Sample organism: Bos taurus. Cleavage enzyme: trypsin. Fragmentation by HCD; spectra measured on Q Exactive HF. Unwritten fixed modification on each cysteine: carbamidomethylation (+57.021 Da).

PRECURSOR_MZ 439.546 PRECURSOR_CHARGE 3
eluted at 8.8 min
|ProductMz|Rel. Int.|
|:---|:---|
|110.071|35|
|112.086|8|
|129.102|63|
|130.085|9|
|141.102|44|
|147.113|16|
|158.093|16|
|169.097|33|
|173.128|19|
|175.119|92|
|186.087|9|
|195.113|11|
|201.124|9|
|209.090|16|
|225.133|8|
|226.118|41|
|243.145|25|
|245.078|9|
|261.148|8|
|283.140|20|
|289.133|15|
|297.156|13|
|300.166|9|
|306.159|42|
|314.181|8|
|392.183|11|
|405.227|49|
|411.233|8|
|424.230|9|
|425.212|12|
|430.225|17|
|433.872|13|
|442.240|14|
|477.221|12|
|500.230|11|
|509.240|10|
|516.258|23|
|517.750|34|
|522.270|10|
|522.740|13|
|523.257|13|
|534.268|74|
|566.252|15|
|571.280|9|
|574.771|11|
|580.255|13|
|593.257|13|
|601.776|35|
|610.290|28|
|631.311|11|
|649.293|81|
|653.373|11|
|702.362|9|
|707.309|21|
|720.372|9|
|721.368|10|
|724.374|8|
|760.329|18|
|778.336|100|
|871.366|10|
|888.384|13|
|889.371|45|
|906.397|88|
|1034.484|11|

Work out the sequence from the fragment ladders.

The precursor ion (m/z 439.546, charge 3+) has a neutral mass of 1315.616 Da.

y-ion ladder, read starting at the C-terminus, from H2O plus a proton (19.018):
y1 175.119: +156.101 = R
y2 306.159: +131.040 = M
y3 405.227: +99.068 = V
y4 534.268: +129.041 = E
y5 649.293: +115.025 = D
y6 778.336: +129.043 = E
y7 906.397: +128.061 = Q
y8 1034.484: +128.087 = K
Subtract the last y ion from the whole peptide (MH+): 282.14 = an unassigned stretch

Reading the b ions from the N-terminus, with a proton (1.007) as the start:
b2 169.097: +168.090 = tentatively A + P, order unknown
b3 283.140: +114.043 = N
b4 411.233: +128.093 = K

Combined: (168.090 Da)NKQEDEVMR. These steps give only the mass of each gap.

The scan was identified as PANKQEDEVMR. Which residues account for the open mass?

- PA: calculated 168.090, observed 168.090
Its calculated mass is 1315.619 Da, and the precursor gives 1315.616.

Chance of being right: 99%
Explained peaks: 112.086: immonium R-NH3, 141.102: a(2), 158.093: y(1)-NH3, 169.097: b(2), 175.119: y(1), 186.087: internal AN, 243.145: internal NK, 245.078: internal ED, 283.140: b(3), 289.133: y(2)-NH3, 306.159: y(2), 314.181: internal ANK, 392.183: b(7)++, 405.227: y(3), 411.233: b(4), 433.872: p-NH3+++, 442.240: internal ANKQ, 509.240: y(8)-NH3++, 516.258: y(4)-H2O, 517.750: y(8)++, 522.270: b(5)-NH3, 534.268: y(4), 566.252: y(9)-NH3++, 574.771: y(9)++, 601.776: y(10)-NH3++, 610.290: y(10)++, 649.293: y(5), 760.329: y(6)-H2O, 778.336: y(6), 888.384: y(7)-H2O, 889.371: y(7)-NH3, 906.397: y(7), 1034.484: y(8)